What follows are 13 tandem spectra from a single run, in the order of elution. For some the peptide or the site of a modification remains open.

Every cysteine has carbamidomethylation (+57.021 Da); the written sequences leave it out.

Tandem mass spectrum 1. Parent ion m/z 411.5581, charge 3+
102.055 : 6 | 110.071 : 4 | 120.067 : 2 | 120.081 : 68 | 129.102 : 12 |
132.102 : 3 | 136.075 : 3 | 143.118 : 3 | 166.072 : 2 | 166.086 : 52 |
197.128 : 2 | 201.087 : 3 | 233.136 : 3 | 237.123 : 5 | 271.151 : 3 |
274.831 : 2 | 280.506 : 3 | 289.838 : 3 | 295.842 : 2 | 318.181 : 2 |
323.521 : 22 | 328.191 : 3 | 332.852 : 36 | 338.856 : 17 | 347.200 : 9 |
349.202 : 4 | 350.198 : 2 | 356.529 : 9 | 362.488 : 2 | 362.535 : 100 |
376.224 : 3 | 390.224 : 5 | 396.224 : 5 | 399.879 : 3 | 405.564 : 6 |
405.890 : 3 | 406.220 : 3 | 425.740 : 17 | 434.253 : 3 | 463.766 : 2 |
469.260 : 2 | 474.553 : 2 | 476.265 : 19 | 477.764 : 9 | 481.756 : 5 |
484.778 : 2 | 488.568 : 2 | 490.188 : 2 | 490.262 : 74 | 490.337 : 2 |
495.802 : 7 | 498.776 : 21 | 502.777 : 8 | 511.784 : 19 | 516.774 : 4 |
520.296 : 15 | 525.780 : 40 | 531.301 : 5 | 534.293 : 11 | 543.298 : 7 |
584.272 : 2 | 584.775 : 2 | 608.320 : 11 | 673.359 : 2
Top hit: GGRNRRVAEAF (very strong, 99%)
Matched peaks:
ion	m/z
y_1	166.086
y_2	237.123
y_8++	481.756
b_3	271.151
b_6++	349.202
b_8++	434.253
b_9++	498.776
b_10++	534.293
b_7-NH3++	390.224
b_8-NH3++	425.740
b_9-NH3++	490.262
b_10-NH3++	525.780
internal-AE	201.087
immonium E	102.055
immonium F	120.081

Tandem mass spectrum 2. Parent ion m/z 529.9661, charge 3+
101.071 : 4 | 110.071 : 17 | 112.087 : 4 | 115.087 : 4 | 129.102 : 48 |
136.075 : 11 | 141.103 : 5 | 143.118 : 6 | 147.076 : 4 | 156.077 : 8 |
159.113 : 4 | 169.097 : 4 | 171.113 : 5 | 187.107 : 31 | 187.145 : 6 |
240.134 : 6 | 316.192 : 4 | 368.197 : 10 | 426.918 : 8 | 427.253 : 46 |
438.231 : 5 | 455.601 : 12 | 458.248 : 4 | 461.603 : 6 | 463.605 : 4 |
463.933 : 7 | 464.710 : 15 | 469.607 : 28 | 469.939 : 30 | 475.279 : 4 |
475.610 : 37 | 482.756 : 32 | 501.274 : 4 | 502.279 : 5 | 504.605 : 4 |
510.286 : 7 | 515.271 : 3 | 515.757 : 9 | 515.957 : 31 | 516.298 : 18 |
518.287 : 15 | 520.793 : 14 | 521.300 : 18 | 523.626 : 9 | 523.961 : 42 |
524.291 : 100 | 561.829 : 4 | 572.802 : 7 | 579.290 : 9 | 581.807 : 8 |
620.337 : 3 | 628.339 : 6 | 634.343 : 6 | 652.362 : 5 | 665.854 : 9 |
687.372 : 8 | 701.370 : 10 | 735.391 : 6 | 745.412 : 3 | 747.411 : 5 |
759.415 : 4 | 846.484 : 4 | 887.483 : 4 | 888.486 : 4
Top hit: GARVVRVDRPGSRY (weak, 60%) or anything else (weak, 40%)
Matched peaks:
ion	m/z
y_5	579.290
y_6	735.391
y_6++	368.197
y_11++	652.362
b_8++	427.253
a_2	101.071
precursor-H2O+++	523.961
precursor-NH3+++	524.291
immonium R-NH3	112.087
immonium Y	136.075

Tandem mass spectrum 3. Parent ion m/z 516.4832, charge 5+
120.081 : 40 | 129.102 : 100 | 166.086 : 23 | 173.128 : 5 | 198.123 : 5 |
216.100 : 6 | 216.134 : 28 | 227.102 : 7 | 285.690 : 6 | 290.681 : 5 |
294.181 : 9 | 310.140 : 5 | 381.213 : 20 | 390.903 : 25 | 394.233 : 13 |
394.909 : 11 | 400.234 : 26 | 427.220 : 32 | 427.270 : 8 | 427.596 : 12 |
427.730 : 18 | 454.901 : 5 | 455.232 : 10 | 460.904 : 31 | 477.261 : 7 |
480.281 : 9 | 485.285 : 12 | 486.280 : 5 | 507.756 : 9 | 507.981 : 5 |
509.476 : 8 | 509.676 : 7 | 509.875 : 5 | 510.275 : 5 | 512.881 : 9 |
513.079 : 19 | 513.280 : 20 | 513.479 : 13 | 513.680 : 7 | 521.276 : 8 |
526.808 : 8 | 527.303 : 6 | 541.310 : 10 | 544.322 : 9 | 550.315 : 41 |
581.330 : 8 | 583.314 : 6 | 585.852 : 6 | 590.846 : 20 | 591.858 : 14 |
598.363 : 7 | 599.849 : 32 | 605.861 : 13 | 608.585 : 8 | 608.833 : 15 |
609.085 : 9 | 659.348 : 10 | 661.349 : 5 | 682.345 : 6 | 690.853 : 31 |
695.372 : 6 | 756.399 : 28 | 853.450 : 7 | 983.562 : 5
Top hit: ERAKISQGTKVPEEKTTNTVSKF (very strong, 99%)
Matched peaks:
ion	m/z
y_1	166.086
y_2	294.181
y_3	381.213
y_4	480.281
y_5	581.330
y_6	695.372
y_9++	513.280
y_12++	690.853
y_12+++	460.904
b_4	485.285
b_5	598.363
b_10++	550.315
b_11++	599.849
b_11+++	400.234
y_12-NH3++	682.345
b_5-H2O++	290.681
b_8-NH3	853.450
b_9-H2O++	477.261
b_10-H2O++	541.310
b_11-H2O++	590.846
precursor-H2O^5	512.881
precursor-NH3^5	513.079
internal-SK-H2O	198.123
internal-SQ	216.100
internal-SK	216.134
internal-PE	227.102
immonium F	120.081

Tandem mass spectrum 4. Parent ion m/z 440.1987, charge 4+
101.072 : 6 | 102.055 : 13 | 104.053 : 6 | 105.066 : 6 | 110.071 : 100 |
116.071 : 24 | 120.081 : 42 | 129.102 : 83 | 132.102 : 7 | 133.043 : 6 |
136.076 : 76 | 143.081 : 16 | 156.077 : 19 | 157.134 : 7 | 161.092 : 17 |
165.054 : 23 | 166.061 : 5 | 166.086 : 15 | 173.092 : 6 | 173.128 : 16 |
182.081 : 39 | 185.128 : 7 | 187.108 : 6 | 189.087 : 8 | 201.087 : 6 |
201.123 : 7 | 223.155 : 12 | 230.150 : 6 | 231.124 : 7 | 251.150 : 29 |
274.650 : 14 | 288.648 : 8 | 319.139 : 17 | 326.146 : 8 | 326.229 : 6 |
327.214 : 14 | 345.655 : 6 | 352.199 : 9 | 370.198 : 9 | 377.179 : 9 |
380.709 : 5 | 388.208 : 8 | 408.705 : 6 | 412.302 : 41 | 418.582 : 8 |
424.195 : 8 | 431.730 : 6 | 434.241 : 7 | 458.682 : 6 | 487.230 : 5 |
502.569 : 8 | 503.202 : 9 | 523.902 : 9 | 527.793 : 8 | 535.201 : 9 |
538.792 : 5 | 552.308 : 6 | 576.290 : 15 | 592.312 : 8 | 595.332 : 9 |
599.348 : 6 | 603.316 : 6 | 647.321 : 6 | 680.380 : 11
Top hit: STHLHLAEDCM[Oxidation]KHY (very strong, 99%)
Matched peaks:
ion	m/z
y_1	182.081
y_2	319.139
y_8++	535.201
y_12+++	523.902
b_2	189.087
b_3	326.146
b_5	576.290
b_5++	288.648
b_7++	380.709
a_2	161.092
internal-THL	352.199
internal-HLH	388.208
immonium E	102.055
immonium M	104.053
immonium H	110.071
immonium C(cam)	133.043
immonium Y	136.076

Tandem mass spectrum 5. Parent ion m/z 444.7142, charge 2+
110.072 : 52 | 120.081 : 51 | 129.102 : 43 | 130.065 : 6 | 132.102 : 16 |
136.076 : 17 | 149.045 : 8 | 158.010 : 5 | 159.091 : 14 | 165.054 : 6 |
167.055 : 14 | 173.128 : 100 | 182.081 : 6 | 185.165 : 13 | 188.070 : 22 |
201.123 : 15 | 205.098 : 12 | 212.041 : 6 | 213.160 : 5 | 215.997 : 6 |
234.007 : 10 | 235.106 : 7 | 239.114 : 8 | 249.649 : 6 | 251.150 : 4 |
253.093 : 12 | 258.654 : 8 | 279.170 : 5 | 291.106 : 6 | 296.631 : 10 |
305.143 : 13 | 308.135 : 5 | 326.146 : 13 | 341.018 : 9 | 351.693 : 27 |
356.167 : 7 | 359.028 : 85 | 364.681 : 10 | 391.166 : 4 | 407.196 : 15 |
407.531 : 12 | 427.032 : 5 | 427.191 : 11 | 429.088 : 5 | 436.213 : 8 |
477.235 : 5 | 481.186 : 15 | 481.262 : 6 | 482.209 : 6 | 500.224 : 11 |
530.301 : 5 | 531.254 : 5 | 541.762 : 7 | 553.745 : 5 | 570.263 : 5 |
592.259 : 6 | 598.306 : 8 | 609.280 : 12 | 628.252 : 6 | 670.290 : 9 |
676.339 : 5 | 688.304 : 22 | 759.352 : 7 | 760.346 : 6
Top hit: SLTSHTGW (strong, 90%)
Matched peaks:
ion	m/z
y_1	205.098
y_4	500.224
y_6	688.304
b_2	201.123
y_4-H2O	482.209
y_6-H2O	670.290
a_2	173.128
internal-TSH-H2O	308.135
internal-TSH	326.146
internal-TSHT	427.191
immonium H	110.072
immonium W	159.091

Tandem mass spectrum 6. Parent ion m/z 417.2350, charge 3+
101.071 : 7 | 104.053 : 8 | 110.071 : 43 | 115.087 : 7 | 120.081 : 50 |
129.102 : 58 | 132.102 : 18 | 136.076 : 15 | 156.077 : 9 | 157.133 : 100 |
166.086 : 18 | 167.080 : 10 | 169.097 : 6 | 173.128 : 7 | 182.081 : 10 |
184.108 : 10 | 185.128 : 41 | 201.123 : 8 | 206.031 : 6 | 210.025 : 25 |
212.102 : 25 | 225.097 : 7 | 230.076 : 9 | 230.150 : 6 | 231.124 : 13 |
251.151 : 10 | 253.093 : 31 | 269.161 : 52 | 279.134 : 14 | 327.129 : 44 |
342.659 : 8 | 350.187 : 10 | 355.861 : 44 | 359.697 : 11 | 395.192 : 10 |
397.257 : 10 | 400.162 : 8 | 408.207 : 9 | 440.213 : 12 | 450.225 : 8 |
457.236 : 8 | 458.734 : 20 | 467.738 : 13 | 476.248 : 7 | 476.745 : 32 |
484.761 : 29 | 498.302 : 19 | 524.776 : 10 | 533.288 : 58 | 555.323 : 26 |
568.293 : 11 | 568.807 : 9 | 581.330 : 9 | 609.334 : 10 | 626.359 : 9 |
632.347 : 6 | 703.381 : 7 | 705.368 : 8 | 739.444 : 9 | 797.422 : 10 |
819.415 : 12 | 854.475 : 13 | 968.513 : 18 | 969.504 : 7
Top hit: LAPNDLQTKHL (very strong, 99%)
Matched peaks:
ion	m/z
y_1	132.102
y_2	269.161
y_3	397.257
y_4	498.302
y_5	626.359
y_6	739.444
y_7	854.475
y_8	968.513
y_8++	484.761
y_9++	533.288
y_9+++	355.861
y_10++	568.807
b_2	185.128
y_2-H2O	251.151
y_5-NH3	609.334
y_8-NH3++	476.248
y_9-NH3++	524.776
a_2	157.133
internal-PND	327.129
internal-PNDL	440.213
immonium Q	101.071
immonium H	110.071

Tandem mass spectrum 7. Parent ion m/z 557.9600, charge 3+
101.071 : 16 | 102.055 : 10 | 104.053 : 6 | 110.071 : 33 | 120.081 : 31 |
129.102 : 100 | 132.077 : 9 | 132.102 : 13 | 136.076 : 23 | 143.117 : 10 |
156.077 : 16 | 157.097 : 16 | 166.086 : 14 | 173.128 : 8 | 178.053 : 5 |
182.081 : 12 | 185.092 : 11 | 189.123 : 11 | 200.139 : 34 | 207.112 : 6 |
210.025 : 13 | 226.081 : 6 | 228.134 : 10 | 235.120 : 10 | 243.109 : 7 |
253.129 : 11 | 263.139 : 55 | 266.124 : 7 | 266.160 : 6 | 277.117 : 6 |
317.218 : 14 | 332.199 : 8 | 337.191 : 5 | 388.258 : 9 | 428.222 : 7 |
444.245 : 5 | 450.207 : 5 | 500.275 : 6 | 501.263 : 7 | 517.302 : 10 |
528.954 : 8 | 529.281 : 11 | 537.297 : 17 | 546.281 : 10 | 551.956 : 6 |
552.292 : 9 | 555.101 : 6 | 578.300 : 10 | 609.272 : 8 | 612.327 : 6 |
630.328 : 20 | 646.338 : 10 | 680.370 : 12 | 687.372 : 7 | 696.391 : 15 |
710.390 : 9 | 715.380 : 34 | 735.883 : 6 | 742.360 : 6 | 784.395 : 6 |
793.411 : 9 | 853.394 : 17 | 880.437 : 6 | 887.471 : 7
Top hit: SPQHKITSFEEAKGL (very strong, 99%)
Matched peaks:
ion	m/z
y_1	132.102
y_2	189.123
y_3	317.218
y_4	388.258
y_5	517.302
y_6	646.338
y_7	793.411
y_8	880.437
y_12++	680.370
y_14+++	528.954
b_2	185.092
b_4	450.207
b_5	578.300
y_5-NH3	500.275
y_13-NH3++	735.883
y_14-NH3++	784.395
b_6-H2O++	337.191
a_2	157.097
precursor-H2O+++	551.956
precursor-NH3+++	552.292
immonium Q	101.071
immonium E	102.055
immonium H	110.071
immonium F	120.081

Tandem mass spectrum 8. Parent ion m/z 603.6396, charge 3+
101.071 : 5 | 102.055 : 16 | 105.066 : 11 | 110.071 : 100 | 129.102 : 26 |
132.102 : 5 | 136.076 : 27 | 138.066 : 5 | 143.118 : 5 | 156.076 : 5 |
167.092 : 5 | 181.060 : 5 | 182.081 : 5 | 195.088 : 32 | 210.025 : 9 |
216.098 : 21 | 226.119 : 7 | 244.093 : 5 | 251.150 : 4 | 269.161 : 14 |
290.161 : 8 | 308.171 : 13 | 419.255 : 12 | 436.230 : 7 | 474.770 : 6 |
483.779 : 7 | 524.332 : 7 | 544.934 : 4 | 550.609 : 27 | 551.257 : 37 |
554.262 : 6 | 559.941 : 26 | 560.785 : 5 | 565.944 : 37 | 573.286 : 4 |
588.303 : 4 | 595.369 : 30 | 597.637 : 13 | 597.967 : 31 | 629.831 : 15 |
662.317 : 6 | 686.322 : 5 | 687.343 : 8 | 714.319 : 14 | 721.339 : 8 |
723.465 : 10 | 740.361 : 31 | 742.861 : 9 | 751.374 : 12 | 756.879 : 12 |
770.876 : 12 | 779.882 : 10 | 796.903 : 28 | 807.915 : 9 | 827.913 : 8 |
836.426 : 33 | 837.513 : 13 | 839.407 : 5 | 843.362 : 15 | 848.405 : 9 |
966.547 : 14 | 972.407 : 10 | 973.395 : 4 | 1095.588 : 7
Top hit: HGIQDYEENKARVHL (very strong, 99%)
Matched peaks:
ion	m/z
y_1	132.102
y_2	269.161
y_4	524.332
y_5	595.369
y_6	723.465
y_7++	419.255
y_8	966.547
y_8++	483.779
y_9	1095.588
y_10++	629.831
y_11++	687.343
y_12++	751.374
y_13++	807.915
y_14++	836.426
b_2	195.088
b_3	308.171
b_4	436.230
b_5	551.257
b_6	714.319
b_7	843.362
b_8	972.407
b_12++	721.339
b_13++	770.876
b_14++	839.407
y_2-H2O	251.150
y_8-H2O++	474.770
y_12-NH3++	742.861
y_14-NH3++	827.913
b_3-H2O	290.161
a_2	167.092
a_6	686.322
precursor-H2O+++	597.637
precursor-NH3+++	597.967
internal-QD-CO	216.098
internal-QD	244.093
immonium Q	101.071
immonium E	102.055
immonium H	110.071
immonium Y	136.076

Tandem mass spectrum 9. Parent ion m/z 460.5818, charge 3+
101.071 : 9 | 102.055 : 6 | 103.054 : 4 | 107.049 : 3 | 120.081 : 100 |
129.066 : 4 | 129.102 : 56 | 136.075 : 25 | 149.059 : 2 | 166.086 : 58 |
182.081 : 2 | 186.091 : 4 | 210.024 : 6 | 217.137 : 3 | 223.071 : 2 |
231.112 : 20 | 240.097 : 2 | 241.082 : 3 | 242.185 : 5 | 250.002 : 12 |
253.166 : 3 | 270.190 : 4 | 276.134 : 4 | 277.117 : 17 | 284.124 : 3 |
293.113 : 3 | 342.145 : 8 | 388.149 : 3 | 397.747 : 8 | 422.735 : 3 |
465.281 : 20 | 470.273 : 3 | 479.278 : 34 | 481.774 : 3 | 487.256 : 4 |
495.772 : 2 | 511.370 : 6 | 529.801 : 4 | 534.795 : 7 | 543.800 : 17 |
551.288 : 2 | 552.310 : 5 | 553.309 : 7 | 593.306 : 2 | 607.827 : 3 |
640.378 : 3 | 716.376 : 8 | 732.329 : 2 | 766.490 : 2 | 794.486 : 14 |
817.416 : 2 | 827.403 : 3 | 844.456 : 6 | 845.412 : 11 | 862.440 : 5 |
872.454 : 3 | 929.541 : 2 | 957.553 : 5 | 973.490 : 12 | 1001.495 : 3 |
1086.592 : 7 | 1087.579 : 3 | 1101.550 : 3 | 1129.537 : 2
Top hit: IKIRPGEYEQF (very strong, 99%)
Matched peaks:
ion	m/z
y_1	166.086
b_2	242.185
b_4	511.370
b_7	794.486
b_7++	397.747
b_8	957.553
b_8++	479.278
b_9	1086.592
b_9++	543.800
b_10++	607.827
y_2-H2O	276.134
y_2-NH3	277.117
b_8-H2O++	470.273
b_9-H2O++	534.795
a_7	766.490
internal-IR	270.190
internal-PGE	284.124
internal-EY	293.113
immonium Q	101.071
immonium E	102.055
immonium F	120.081
immonium Y	136.075

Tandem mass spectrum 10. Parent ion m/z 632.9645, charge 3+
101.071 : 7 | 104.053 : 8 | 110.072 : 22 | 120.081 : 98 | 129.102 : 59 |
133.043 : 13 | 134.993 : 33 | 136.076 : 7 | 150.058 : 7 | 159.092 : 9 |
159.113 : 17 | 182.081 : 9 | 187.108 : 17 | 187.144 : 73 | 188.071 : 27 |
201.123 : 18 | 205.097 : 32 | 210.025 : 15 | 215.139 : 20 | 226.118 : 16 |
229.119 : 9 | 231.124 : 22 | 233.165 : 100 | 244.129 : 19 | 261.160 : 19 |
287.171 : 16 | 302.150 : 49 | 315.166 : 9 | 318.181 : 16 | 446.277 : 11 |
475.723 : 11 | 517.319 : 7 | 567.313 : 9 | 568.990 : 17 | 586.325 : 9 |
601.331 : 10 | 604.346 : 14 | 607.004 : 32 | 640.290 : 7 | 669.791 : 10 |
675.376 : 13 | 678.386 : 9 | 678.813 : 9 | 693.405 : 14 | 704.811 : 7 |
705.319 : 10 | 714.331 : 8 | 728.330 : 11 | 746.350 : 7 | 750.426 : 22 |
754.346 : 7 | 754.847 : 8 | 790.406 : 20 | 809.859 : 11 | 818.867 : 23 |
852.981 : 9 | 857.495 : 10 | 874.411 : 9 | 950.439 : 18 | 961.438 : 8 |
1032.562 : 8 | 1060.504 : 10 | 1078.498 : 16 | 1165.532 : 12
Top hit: FIEVECSNKDLHSGVY (strong, 90%)
Matched peaks:
ion	m/z
y_1	182.081
y_11++	640.290
y_12++	704.811
y_13++	754.346
y_14++	818.867
b_2	261.160
y_14-H2O++	809.859
b_12-NH3++	728.330
a_2	233.165
immonium H	110.072
immonium F	120.081
immonium C(cam)	133.043
immonium Y	136.076
y_13++ isotope	754.847
Apparently also in the isolation window: VSGACDASAKLW (2+), giving b_2 187.108, y_1 205.097, b_3 244.129, b_4 315.166, y_2 318.181, y_3 446.277, y_5 604.346, y_7 790.406, y_8 950.439, b_11 1060.504, y_10 1078.498, y_11 1165.532

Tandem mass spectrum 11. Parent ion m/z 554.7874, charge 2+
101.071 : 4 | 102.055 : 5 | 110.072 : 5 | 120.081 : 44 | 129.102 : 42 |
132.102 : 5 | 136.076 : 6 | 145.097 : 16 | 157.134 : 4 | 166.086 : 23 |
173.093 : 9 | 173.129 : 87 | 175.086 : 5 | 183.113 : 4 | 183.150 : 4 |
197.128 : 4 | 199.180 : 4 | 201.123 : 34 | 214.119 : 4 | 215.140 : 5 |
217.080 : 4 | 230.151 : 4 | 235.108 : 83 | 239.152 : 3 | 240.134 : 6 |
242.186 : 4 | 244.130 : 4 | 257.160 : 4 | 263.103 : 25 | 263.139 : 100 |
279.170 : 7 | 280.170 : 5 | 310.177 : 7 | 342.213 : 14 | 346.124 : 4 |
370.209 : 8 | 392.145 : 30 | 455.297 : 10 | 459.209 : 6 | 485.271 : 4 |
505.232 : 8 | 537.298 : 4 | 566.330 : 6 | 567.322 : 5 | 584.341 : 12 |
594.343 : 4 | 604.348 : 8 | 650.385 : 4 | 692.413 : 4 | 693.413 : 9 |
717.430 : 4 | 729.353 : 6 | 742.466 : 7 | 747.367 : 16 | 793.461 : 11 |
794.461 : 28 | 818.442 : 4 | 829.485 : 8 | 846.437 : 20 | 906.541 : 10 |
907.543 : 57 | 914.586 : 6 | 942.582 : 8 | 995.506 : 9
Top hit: DFEIKNVPF (very strong, 99%)
Matched peaks:
ion	m/z
y_1	166.086
y_2	263.139
y_5	604.348
y_6	717.430
b_2	263.103
b_3	392.145
b_4	505.232
b_6	747.367
b_7	846.437
b_6-H2O	729.353
a_2	235.108
a_7	818.442
internal-VP	197.128
internal-NV	214.119
internal-IK	242.186
internal-KNV	342.213
internal-IKNV	455.297
internal-EIKN	485.271
immonium E	102.055
immonium F	120.081

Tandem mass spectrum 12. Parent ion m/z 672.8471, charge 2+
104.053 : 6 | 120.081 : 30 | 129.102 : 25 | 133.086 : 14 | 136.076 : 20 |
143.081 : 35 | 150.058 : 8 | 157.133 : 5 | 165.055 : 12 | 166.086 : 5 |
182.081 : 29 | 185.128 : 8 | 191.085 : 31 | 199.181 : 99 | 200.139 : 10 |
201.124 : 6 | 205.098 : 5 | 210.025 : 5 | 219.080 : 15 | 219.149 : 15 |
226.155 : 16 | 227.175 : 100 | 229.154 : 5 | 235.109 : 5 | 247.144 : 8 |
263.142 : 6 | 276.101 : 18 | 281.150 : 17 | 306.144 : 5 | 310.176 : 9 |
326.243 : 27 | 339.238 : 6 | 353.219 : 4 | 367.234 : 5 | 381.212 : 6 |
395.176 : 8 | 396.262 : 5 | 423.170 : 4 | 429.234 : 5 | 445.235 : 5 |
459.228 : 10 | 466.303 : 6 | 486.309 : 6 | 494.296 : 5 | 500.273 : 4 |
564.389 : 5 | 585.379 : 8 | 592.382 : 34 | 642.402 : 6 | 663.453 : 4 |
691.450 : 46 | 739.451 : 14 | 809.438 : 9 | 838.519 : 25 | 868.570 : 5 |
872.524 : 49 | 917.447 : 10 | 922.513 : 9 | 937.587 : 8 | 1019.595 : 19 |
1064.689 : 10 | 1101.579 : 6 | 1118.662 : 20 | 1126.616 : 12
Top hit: SMGFIDSIIAKY (very strong, 99%)
Matched peaks:
ion	m/z
y_1	182.081
y_2	310.176
y_3	381.212
y_4	494.296
y_7	809.438
y_8	922.513
y_10	1126.616
b_2	219.080
b_3	276.101
b_4	423.170
a_2	191.085
a_4	395.176
internal-IDSI	429.234
immonium M	104.053
immonium F	120.081
immonium Y	136.076

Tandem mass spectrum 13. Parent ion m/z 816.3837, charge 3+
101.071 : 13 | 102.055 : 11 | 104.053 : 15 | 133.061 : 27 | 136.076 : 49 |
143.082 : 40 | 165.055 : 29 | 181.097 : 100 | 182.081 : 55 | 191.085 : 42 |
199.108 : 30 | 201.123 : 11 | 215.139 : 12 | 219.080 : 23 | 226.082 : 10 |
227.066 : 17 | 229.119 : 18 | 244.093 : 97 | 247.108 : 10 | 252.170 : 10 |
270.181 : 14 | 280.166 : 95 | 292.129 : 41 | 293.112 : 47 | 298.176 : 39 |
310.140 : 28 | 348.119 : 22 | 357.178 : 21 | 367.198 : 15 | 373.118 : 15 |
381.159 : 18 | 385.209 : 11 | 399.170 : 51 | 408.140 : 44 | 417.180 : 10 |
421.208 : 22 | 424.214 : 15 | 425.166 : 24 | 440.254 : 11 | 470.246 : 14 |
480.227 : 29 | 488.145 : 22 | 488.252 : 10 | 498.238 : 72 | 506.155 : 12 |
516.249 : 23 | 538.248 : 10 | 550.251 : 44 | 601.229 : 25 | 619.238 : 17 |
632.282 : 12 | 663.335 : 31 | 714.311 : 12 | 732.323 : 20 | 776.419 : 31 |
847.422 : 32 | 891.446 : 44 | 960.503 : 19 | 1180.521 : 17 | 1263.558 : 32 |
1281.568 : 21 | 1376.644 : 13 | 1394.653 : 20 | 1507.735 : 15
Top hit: SMPTVPPPEELLDCETLIDQY (strong, 90%)
Matched peaks:
ion	m/z
y_1	182.081
y_2	310.140
y_3	425.166
y_4	538.248
b_2	219.080
b_4	417.180
b_5	516.249
y_2-H2O	292.129
y_2-NH3	293.112
y_3-NH3	408.140
b_4-H2O	399.170
b_5-H2O	498.238
a_2	191.085
a_5	488.252
internal-PTV-H2O	280.166
internal-PTV	298.176
internal-IDQ	357.178
internal-PPPE	421.208
internal-DCET	506.155
internal-PPPEE	550.251
internal-PPPEEL	663.335
immonium Q	101.071
immonium E	102.055
immonium M	104.053
immonium Y	136.076

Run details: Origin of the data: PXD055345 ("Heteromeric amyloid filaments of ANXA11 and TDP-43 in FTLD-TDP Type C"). Taxonomy: Homo sapiens. The sample: material: prefrontal cortex, sarkosyl-insoluble filament extract; clinical group: FTLD-TDP type C; extract: sarkosyl-insoluble, chymotrypsin digest; fraction: 3. Digestion was done with chymotrypsin. Instrument and fragmentation method: Q Exactive Plus, HCD.